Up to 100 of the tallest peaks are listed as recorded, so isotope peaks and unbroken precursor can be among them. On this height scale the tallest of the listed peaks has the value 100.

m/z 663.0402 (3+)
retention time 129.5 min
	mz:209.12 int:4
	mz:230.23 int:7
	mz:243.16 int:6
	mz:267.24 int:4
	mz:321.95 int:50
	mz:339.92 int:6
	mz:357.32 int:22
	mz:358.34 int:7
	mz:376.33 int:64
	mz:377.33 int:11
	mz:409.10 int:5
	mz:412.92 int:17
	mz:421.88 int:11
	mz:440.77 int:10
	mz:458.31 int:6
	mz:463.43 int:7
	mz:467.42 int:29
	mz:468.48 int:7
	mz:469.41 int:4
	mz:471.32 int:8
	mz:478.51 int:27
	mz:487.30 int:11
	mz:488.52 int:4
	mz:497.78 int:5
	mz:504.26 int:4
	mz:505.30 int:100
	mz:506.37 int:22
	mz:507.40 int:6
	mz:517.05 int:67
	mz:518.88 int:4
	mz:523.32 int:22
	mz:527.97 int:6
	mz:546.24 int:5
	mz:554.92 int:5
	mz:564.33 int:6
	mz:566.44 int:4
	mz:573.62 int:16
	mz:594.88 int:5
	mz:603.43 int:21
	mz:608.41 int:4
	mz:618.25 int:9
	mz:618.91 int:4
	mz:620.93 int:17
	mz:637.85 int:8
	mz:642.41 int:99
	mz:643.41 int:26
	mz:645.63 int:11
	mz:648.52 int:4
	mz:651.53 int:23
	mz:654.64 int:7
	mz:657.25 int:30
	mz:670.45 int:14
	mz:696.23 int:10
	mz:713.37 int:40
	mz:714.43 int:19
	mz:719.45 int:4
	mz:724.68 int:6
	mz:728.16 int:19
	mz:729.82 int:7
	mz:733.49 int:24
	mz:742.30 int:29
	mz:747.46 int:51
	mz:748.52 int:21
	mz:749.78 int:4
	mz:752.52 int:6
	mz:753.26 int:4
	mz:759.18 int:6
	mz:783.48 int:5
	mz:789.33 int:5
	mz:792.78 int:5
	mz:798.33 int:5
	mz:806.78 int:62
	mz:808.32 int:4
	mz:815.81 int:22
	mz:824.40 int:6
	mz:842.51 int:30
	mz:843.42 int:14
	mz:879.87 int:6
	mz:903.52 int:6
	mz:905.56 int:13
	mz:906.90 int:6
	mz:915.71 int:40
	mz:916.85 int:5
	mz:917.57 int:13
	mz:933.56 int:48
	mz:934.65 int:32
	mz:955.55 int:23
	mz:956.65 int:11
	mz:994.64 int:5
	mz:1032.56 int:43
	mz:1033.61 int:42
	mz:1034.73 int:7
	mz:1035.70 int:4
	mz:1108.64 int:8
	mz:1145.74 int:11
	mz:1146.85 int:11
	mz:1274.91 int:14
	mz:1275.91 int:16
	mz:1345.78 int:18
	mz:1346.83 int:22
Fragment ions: y1 +K(tmt) (376.33), y2 +E (505.30), y3 +H (642.41), y3^2+ (321.95), y4 +A (713.37), y4^2+ (357.32), y5 +E (842.51), y5^2+ (421.88), y6 +L (955.55), y6^2+ (478.51), y7^2+ +V (527.97), y8^2+ +W (620.93), y11^2+ +LFE (815.81), b2 +(tmt)-QL (471.32), b4 +FE (747.46), b5 +W (933.56), b5^2+ (467.42), b6 +V (1032.56), b6^2+ (517.05), b7 +L (1145.74), b7^2+ (573.62), b8^2+ +E (637.85), b9 +A (1345.78), b10^2+ +H (742.30), b11^2+ +E (806.78), y2-H2O (487.30), y5-H2O (824.40), b7-H2O^2+ (564.33), a4 (719.45), a5 (905.56), precursor-H2O^3+ (657.25), y1 M+1 (377.33), y2 M+1 (506.37), y3 M+1 (643.41), y4 M+1 (714.43), b4 M+1 (748.52), y5 M+1 (843.42), b5 M+1 (934.65), y6 M+1 (956.65)
Assignment: (tmt)-QLFEWVLEAHEK(tmt) [very high]
Chemical formula: C88[13C]8H145N19[15N]2O24
Backbone bonds with an ion: 10 of 11
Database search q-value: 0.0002
Protein: folate gamma-glutamyl hydrolase (PAPYR_7443, A0ABQ8UD24)
Measured neutral mass: 1986.099 Da
Residues whose order the peaks leave open: F3-E4

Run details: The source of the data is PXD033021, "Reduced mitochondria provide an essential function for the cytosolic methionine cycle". The sample was sourced from Paratrimastix pyriformis. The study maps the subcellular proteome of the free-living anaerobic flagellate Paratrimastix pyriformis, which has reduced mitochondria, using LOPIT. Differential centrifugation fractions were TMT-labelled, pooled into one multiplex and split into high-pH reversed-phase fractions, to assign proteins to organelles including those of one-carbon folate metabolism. Experimental condition: material: cells; tmt channels: differential centrifugation subcellular fractions (LOPIT). The proteins had been digested by trypsin. The spectra come from Orbitrap Fusion, and fragmentation was by CID. Low-resolution MS/MS; allow 0.5 m/z on fragment masses.